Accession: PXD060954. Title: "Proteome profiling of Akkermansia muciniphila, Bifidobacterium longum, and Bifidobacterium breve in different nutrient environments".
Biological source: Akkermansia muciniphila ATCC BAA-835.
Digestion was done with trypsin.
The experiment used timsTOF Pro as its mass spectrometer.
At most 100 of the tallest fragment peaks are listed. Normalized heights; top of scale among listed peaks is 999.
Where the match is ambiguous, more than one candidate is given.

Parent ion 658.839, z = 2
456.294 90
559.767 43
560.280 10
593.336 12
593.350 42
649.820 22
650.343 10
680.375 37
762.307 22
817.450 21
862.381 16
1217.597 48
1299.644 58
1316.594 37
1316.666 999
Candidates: {"VVEGDHSHPIAR": "near certain"}
Modified residues: none | Monoisotopic mass: 1315.6633 Da | Matched intensity: 87% | Cleavages seen: 6 of 11 | Precursor neutral mass: 1315.663 Da | Stretches of unproven order: E3-D5, P9-R12
Peak identities: 456.294: y4 | 559.767: y10++ | 593.350: y5 | 680.375: y6 | 817.450: y7 | 1217.597: y11 | 1316.666: p